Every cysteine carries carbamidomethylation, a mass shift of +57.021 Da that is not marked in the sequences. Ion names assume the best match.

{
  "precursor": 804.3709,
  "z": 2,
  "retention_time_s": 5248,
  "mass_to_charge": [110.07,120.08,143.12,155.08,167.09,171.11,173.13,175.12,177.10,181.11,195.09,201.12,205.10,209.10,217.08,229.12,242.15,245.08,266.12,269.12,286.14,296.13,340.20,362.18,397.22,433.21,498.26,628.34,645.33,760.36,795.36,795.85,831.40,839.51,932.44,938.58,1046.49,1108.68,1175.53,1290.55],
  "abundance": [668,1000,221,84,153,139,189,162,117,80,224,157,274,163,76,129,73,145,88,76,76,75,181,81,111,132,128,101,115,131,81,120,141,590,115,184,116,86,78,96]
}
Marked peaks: y3 (340.20) | y4 (397.22) | y5 (498.26) | y6 (645.33) | y7 (760.36) | y8 (831.40) | y9 (932.44) | y10 (1046.49) | y11 (1175.53) | y12 (1290.55) | b2 (205.10) | b4 (433.21) | a2 (177.10) | parent-18^2 (795.36) | parent-17^2 (795.85) | internal-GL-28 (143.12) | internal-GH-28 (167.09) | internal-GL (171.11) | internal-HA-28 (181.11) | internal-GH (195.09) | internal-LD-28 (201.12) | internal-HA (209.10) | internal-DE-28 (217.08) | internal-LD (229.12) | internal-DE (245.08) | internal-GHA (266.12) | internal-GLD (286.14) | internal-TGH (296.13) | Imm-H (110.07) | Imm-F (120.08)
Proposed sequence: FGLDENTADFTGHAL 0.99
Modifications: none
Calculated monoisotopic mass: 1606.7264 Da
Error: +0.6 ppm
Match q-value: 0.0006
Taxon: Brugia malayi
Neutral mass: 1606.727 Da
Peptide ends: one end was not made by the enzyme
Order not shown by the fragments: F1-G2, H13-L15

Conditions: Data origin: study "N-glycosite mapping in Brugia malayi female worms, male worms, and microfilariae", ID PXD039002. The origin of the sample is Brugia malayi. Protease for the digest: trypsin. MS2 spectra: HCD, acquired on Q Exactive.